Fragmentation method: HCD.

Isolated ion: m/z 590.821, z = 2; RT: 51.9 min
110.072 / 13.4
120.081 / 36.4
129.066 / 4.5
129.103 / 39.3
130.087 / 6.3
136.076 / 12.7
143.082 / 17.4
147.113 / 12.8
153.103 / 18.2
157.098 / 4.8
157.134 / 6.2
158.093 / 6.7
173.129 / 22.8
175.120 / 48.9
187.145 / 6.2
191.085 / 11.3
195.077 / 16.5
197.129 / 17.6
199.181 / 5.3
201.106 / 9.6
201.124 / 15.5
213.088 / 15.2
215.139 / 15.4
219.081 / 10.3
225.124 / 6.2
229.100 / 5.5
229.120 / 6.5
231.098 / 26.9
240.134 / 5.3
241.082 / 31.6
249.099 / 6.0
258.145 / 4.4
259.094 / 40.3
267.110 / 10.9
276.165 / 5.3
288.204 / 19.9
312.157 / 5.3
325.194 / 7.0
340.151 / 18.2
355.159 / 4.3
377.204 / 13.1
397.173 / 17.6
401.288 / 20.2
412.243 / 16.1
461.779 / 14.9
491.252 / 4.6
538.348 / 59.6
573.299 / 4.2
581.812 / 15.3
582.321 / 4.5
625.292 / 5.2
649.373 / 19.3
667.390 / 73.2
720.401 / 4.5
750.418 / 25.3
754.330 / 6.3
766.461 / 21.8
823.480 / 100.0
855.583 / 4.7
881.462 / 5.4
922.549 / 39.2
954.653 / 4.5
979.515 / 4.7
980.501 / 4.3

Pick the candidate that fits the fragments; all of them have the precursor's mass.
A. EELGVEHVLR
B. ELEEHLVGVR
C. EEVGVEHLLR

C (EEVGVEHLLR).

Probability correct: 99%
Matched peaks:
imm(H)	110.072
int VG-CO	129.103
int VG	157.098
y1-NH3+	158.093
y1+	175.120
int EV-CO	201.124
int EV	229.120
a2+	231.098
b2-H2O+	241.082
int EH-H2O	249.099
b2+	259.094
int EH	267.110
y2+	288.204
y5-H2O++	325.194
b3-H2O+	340.151
b4-H2O+	397.173
y3+	401.288
y7++	412.243
y8++	461.779
y4+	538.348
prec-H2O++	581.812
y5+	667.390
y6+	766.461
y7+	823.480
y8+	922.549